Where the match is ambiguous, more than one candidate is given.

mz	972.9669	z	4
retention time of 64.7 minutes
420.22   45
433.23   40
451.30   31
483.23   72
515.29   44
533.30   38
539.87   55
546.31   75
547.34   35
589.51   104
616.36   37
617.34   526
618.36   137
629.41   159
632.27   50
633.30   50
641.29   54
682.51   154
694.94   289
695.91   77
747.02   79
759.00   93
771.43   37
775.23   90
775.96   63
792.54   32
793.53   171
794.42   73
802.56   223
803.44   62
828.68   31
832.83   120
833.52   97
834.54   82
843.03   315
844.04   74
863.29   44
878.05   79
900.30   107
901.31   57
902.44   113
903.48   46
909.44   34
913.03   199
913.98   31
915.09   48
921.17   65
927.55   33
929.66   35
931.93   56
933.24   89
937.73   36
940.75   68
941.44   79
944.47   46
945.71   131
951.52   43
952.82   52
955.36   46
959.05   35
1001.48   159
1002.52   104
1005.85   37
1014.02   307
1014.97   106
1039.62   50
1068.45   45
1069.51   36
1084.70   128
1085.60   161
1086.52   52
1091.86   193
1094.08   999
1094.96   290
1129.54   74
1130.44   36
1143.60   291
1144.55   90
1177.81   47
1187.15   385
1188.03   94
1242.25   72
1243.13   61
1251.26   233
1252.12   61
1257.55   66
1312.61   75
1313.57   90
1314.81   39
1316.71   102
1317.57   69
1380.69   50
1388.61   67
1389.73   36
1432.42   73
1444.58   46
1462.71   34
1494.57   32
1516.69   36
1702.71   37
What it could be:
  [TMTpro]-QLAPGMVQQMQSVC[Carbamidomethyl]SDC[Carbamidomethyl]N[Deamidated]GEGEVINEK[TMTpro]DR (prob. 90%)
PTMs: a TMTpro tag on the N-terminus, carbamidomethylation on C14, carbamidomethylation on C17, deamidation on N18 and a TMTpro tag on K27
Share of listed intensity explained: 55%
Backbone bonds with an ion: 17 of 28
Taxon: Homo sapiens
Observed mass: 3887.838 Da
Identified fragments:
433.23 → b1
546.31 → b2
547.34 → b2 13C
589.51 → y7++ or a3
617.34 → b3
618.36 → b3 13C
629.41 → b9++
682.51 → y9++
694.94 → b10++
759.00 → b11++
771.43 → b5
802.56 → b12++
832.83 → y12++
902.44 → b6
903.48 → b6 13C
913.03 → y13++
931.93 → b14++
1001.48 → b7
1002.52 → b7 13C
1014.02 → y15++
1091.86 → y26+++
1094.08 → y16++
1129.54 → b8
1130.44 → b8 13C
1143.60 → y17++
1187.15 → y18++
1251.26 → y19++
1257.55 → b9
1316.71 → y20++
1380.69 → y21++
1388.61 → b10
1389.73 → b10 13C
1444.58 → y22++
1462.71 → b24++
1516.69 → b11
1702.71 → b13

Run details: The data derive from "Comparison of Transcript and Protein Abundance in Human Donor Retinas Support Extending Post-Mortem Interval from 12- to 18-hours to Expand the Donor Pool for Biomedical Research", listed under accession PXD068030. Taxonomy: Homo sapiens. The sample: material: retina (macular punch inferior to fovea); mixed in multiplex: post-mortem interval 12 h and 18 h, 7 donors; fraction: high pH fraction 22% acetonitrile. Enzymatic digestion was performed using trypsin. The mass spectrometer used was Orbitrap Eclipse, with CID as the fragmentation method. Expect fragment mass errors of up to 0.5 m/z.